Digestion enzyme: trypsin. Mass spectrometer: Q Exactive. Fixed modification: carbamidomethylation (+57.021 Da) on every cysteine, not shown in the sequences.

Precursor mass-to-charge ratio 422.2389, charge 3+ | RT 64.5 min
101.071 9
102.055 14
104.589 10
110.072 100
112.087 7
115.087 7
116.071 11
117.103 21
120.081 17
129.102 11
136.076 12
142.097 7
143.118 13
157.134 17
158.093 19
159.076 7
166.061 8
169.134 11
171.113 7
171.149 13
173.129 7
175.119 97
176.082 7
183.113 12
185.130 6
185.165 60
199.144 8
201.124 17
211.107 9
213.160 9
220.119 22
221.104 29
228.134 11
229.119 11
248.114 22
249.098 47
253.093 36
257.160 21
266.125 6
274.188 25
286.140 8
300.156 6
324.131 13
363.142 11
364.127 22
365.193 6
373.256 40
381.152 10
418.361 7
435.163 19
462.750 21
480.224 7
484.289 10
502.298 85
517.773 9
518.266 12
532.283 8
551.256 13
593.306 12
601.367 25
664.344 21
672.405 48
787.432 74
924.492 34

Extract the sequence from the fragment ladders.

A precursor at m/z 422.2389 with charge 3+ means a neutral mass of 1263.695 Da.

The y series goes from the C-terminus, and its starting value is water plus a proton (19.018):
y1 175.119: +156.101 = R
y2 274.188: +99.069 = V
y3 373.256: +99.068 = V
y4 502.298: +129.042 = E
y5 601.367: +99.069 = V
y6 672.405: +71.038 = A
y7 787.432: +115.027 = D
y8 924.492: +137.060 = H
Gap between the last y ion and the whole peptide (MH+): 340.21 = residues not identified by this step

b series, reading in from the N-terminus, initial value a proton (1.007):
b2 213.160: +212.153 = maybe L/I + V; order not shown
b ion 593.306: +380.146 = residues not identified by this step
b ion 664.344: +71.038 = A

The complement of y 924.492 lies 128.06 from b 213.160: Q

Combined: [212.153 Da]QHDAVEVVR. These steps give only the mass of each gap.

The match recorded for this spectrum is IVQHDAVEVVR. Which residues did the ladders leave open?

212.153 Da is IV, whose residues add up to 212.152.
Total: 1263.694 Da calculated, 1263.695 Da from the precursor.

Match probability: 99%
Peak annotations: 101.071 (imm. Q), 102.055 (imm. E), 110.072 (imm. H), 112.087 (imm. R-NH3), 143.118 (internal AV-CO), 158.093 (y1-NH3), 171.113 (internal AV), 171.149 (internal VV-CO), 175.119 (y1), 185.165 (a2), 199.144 (internal VV), 201.124 (internal VE-CO), 211.107 (internal VE-H2O), 213.160 (b2), 228.134 (internal VQ), 229.119 (internal VE), 253.093 (internal HD), 257.160 (y2-NH3), 266.125 (internal QH), 274.188 (y2), 286.140 (internal DAV), 300.156 (internal AVE), 324.131 (internal HDA), 365.193 (internal VQH), 373.256 (y3), 381.152 (internal QHD), 462.750 (y8^2), 480.224 (internal VQHD), 484.289 (y4-H2O), 502.298 (y4), 517.773 (y9-H2O^2), 518.266 (y9-NH3^2), 593.306 (b5), 601.367 (y5), 664.344 (b6), 672.405 (y6), 787.432 (y7), 924.492 (y8)